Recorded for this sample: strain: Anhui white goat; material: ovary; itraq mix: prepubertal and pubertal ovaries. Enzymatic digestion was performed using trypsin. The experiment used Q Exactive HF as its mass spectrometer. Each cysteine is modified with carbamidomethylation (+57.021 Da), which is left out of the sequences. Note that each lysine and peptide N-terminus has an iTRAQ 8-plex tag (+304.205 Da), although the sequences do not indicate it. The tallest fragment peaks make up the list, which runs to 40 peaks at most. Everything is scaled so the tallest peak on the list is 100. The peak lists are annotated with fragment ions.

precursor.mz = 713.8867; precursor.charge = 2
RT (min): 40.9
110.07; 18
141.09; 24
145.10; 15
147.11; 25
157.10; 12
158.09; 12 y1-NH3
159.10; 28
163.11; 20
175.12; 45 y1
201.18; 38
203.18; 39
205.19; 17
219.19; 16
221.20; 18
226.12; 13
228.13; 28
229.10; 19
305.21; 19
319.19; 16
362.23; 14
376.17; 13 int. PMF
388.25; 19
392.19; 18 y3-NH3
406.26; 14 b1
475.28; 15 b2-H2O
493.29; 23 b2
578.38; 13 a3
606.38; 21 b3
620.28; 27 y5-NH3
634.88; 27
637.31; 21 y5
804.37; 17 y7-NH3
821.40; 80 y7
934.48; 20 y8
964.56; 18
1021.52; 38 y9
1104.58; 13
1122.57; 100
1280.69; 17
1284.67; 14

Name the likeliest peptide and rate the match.
TSLPSPMFSR
Assignment confidence: 99%

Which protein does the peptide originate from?
Oxysterol-binding protein (OSBPL1A, A0A452DL29), residues 535 to 544; number of other genes with the same peptide: 1.

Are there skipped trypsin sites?
None present.

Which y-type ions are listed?
y1, y5, y7, y8 and y9.

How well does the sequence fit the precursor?
Theoretical m/z 713.8869; mass error -0.3 ppm.